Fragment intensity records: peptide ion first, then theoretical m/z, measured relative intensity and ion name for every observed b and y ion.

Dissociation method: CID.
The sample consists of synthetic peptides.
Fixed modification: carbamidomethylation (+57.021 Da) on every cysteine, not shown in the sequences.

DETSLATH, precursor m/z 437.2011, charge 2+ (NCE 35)
629.325 = 100% [y6];
245.077 = 62% [b2];
528.278 = 47% [y5];
328.162 = 29% [y3];
346.124 = 24% [b3];
379.688 = 21% [y7++];
257.124 = 9% [y2];
546.241 = 9% [b5];
156.077 = 3% [y1];
315.166 = 3% [y6++];
617.278 = 3% [b6]

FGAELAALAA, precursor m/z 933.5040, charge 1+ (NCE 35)
844.456 = 100% [b9];
773.419 = 72% [b8];
660.335 = 18% [b7];
589.298 = 5% [b6];
518.261 = 2% [b5]

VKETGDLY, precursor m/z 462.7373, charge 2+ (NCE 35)
743.393 = 100% [b7];
182.081 = 50% [y1];
630.309 = 18% [b6];
295.165 = 14% [y2];
697.304 = 14% [y6];
228.171 = 9% [b2];
825.399 = 9% [y7];
357.213 = 7% [b3];
372.200 = 7% [b7++];
568.261 = 5% [y5];
467.214 = 3% [y4];
515.282 = 3% [b5];
229.634 = 2% [b4++];
410.192 = 2% [y3]

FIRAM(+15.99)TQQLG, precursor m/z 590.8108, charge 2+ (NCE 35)
553.295 = 100% [b9++];
496.753 = 49% [b8++];
488.298 = 25% [b4];
992.498 = 19% [b8];
864.440 = 13% [b7];
417.261 = 9% [b3];
546.288 = 7% [y5];
317.182 = 6% [y3];
635.333 = 6% [b5];
764.361 = 6% [y7];
920.462 = 5% [y8];
736.381 = 4% [b6];
189.123 = 3% [y2];
261.160 = 2% [b2];
432.723 = 2% [b7++];
445.241 = 2% [y4];
517.277 = 2% [y9++];
318.170 = 1% [b5++];
460.735 = 1% [y8++]

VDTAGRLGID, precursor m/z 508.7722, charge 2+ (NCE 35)
442.253 = 100% [b9++];
630.357 = 85% [y6];
802.442 = 56% [y8];
401.725 = 54% [y8++];
701.394 = 31% [y7];
770.416 = 23% [b8];
215.103 = 21% [b2];
600.310 = 21% [b6];
316.150 = 15% [b3];
417.234 = 15% [y4];
713.394 = 15% [b7];
247.129 = 13% [y2];
883.500 = 13% [b9];
387.187 = 10% [b4];
385.711 = 8% [b8++];
917.469 = 8% [y9];
304.150 = 5% [y3];
444.209 = 5% [b5];
573.336 = 5% [y5];
459.238 = 3% [y9++]

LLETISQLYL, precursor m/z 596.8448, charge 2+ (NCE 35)
1061.588 = 100% [b9];
536.308 = 98% [y4];
898.524 = 93% [b8];
657.382 = 66% [b6];
295.165 = 50% [y2];
966.514 = 25% [y8];
785.440 = 23% [b7];
408.249 = 20% [y3];
570.350 = 18% [b5];
227.175 = 16% [b2];
457.266 = 7% [b4];
1079.598 = 7% [y9];
356.218 = 5% [b3];
623.340 = 2% [y5]

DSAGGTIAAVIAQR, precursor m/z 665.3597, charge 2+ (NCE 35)
728.441 = 100% [y7];
487.299 = 75% [y4];
374.215 = 46% [y3];
657.404 = 45% [y6];
586.367 = 39% [y5];
841.525 = 38% [y8];
843.421 = 38% [b10];
602.278 = 32% [b7];
564.330 = 28% [y12++];
956.505 = 28% [b11];
744.352 = 18% [b9];
607.846 = 17% [y13++];
303.178 = 14% [y2];
942.573 = 14% [y9];
1027.542 = 14% [b12];
489.194 = 13% [b6];
999.595 = 12% [y10];
1056.616 = 11% [y11];
1155.600 = 7% [b13];
471.790 = 5% [y9++];
673.315 = 5% [b8];
331.125 = 4% [b4];
388.146 = 4% [b5];
500.301 = 4% [y10++];
528.812 = 4% [y11++];
1127.653 = 3% [y12];
274.103 = 1% [b3]

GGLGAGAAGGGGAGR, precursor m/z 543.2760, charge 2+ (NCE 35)
531.263 = 100% [y7];
730.359 = 74% [y10];
602.300 = 72% [y8];
474.242 = 26% [y6];
356.193 = 25% [b5];
673.338 = 25% [y9];
429.712 = 22% [y12++];
484.251 = 16% [b7];
555.289 = 15% [b8];
801.396 = 15% [y11];
417.220 = 13% [y5];
486.254 = 12% [y13++];
612.310 = 10% [b9];
858.418 = 10% [y12];
360.199 = 9% [y4];
232.140 = 8% [y2];
413.214 = 8% [b6];
854.411 = 7% [b13];
669.331 = 6% [b10];
285.156 = 4% [b4];
303.178 = 4% [y3];
726.353 = 4% [b11];
911.433 = 3% [b14];
228.134 = 2% [b3];
401.202 = 2% [y11++];
783.374 = 2% [b12];
175.119 = 1% [y1]

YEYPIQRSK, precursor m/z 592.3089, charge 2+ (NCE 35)
446.256 = 100% [y7++];
728.441 = 72% [y6];
293.113 = 38% [b2];
891.505 = 23% [y7];
364.724 = 11% [y6++];
456.177 = 11% [b3];
518.305 = 7% [y4];
631.389 = 7% [y5];
390.246 = 6% [y3];
510.777 = 5% [y8++];
666.313 = 3% [b5];
519.256 = 2% [b8++];
553.229 = 2% [b4];
794.372 = 2% [b6];
950.473 = 2% [b7];
316.198 = 1% [y5++];
1037.505 = 1% [b8]

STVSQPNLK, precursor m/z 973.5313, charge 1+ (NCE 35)
471.293 = 100% [y4];
686.383 = 20% [y6];
827.426 = 10% [b8];
785.452 = 7% [y7];
374.240 = 3% [y3];
503.246 = 2% [b5];
599.351 = 2% [y5];
714.342 = 1% [b7];
886.499 = 1% [y8]

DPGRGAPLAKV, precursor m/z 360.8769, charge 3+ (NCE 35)
264.181 = 100% [y5++];
277.638 = 80% [b6++];
527.355 = 53% [y5];
434.772 = 33% [y9++];
554.268 = 28% [b6];
326.164 = 18% [b7++];
317.218 = 9% [y3];
382.706 = 9% [b8++];
430.302 = 9% [y4];
482.272 = 8% [b10++];
213.087 = 4% [b2];
483.231 = 3% [b5];
118.086 = 2% [y1];
328.211 = 2% [y7++];
418.225 = 2% [b9++];
246.181 = 1% [y2]